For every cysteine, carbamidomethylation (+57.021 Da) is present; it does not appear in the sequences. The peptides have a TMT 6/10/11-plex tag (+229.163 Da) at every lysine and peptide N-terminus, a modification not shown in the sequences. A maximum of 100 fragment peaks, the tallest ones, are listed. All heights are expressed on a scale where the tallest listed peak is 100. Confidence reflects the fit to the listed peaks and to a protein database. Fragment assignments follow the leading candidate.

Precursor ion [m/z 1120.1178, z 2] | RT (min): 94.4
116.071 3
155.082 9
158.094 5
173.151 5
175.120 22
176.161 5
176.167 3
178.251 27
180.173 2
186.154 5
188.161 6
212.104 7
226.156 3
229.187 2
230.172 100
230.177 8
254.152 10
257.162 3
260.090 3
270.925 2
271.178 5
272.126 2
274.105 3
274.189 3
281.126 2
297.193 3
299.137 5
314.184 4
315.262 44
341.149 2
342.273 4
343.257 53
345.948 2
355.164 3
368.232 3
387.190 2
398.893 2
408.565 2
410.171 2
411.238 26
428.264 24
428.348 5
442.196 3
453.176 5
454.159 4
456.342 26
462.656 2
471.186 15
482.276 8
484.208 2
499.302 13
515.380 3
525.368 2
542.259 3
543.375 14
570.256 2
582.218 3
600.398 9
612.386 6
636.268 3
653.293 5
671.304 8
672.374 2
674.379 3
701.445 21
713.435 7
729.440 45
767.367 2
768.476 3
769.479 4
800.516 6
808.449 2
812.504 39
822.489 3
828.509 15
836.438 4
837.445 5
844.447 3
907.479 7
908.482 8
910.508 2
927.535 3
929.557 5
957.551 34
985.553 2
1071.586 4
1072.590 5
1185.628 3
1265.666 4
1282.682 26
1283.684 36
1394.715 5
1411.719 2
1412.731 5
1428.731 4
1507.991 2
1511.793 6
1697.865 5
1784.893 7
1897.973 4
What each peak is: 175.120 y1 +R; 274.189 y2 +V; 428.264 y4 +PG; 499.302 y5 +A; 612.386 y6 +I; 713.435 y7 +T; 812.504 y8 +V; 927.535 y9 +D; 1071.586 y11 +SG; 1185.628 y12 +N; 1282.682 y13 +P; 1411.719 y14 +E; 343.257 b1 +I; 456.342 b2 +L; 543.375 b3 +S; 600.398 b4 +G; 729.440 b5 +E; 828.509 b6 +V; 957.551 b7 +E; 158.094 y1-17; 257.162 y2-17; 314.184 y3-17; 411.238 y4-17; 482.276 y5-17; 910.508 y9-17; 1265.666 y13-17; 525.368 b3-18; 315.262 a1; 428.348 a2; 515.380 a3; 701.445 a5; 800.516 a6; 929.557 a7; 155.082 internal PG; 212.104 internal PN; 254.152 internal PGV; 260.090 internal SGD; 272.126 internal GDV; 274.105 internal SGE; 281.126 internal PNS-18; 299.137 internal PNS; 341.149 internal EPN; 387.190 internal LSGE; 471.186 internal PNSGD; 570.256 internal PNSGDV; 230.172 intact tag; 1072.590 y11 13C; 1283.684 y13 13C
Potential peptides: {"ILSGEVEPNSGDVTIAPGVR": 0.99}
Calculated mass: 2238.2059 Da
Precursor mass error: +6.8 ppm
Explained intensity: 76%
Backbone bonds with an ion: 17 of 19
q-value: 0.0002
Protein match: ABC transporter related (Dhaf_1560, B8FP85)
Position in protein: 70-89
Organism: Desulfitobacterium hafniense
Order not fixed by the main ion series: S10-G11, P17-G18

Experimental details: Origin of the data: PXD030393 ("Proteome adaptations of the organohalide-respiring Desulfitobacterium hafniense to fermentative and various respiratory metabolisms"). The sample was prepared from Desulfitobacterium hafniense DCB-2. Sample details: strain: DCB-2; material: cells; extract: OFF-Gel peptide fraction; fraction: 01. Protease: trypsin. Instrument: Orbitrap Fusion Lumos; fragmentation: HCD.